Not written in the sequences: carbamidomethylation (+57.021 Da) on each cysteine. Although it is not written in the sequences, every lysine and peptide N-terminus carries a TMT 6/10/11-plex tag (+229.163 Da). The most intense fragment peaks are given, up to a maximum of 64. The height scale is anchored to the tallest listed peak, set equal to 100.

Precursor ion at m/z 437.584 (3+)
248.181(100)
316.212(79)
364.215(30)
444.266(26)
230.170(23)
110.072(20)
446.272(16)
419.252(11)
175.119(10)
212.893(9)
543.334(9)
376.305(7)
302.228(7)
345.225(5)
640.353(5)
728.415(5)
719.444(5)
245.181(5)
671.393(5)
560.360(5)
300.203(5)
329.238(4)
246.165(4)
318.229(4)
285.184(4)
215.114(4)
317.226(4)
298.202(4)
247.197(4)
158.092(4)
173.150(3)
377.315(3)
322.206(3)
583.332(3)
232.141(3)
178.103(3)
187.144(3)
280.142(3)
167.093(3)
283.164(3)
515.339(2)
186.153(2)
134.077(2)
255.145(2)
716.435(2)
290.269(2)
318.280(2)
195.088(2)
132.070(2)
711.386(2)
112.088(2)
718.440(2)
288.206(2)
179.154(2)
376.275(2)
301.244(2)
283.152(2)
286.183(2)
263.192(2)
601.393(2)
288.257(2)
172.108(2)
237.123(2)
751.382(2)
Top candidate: VDVQGHTIGR
ID confidence: 0.99
Alternative assignments: none found
Modifications: only the fixed ones
Molecular formula: C53[13C]4H96N17[15N]O17
Monoisotopic mass: 1309.7305 Da
Matched intensity: 31%
Cleavages seen: 9 of 9
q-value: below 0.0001
From protein: Large ribosomal subunit protein uL3 (rplC, Q31L07)
Position in protein: 108-117
Species: Synechococcus elongatus
Observed mass: 1309.730 Da
Identified fragments: y1 175.119, y2 232.141, y3 345.225, y4 446.272, y5 583.332, y6 640.353, b1 329.238, b2 444.266, b3 543.334, b4 671.393, b5 728.415, y1-NH3 158.092, y2-NH3 215.114, y5-H2O^2 283.164, y7-NH3 751.382, b5-NH3 711.386, a1 301.244, a3 515.339, imm. H 110.072, imm. R-NH3 112.088, intact tag 230.170

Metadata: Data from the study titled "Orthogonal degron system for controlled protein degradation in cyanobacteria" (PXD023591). The sample derives from Synechococcus elongatus PCC 7942 = FACHB-805. The sample: strain: PCC 7942; method: TMT labelling, nanoLC-MS/MS Q Exactive HF-X, HCD DDA; mixed conditions: uninduced, 2 h induced, 4 h induced degron system (3 replicates each). Peptides were produced with trypsin as the protease.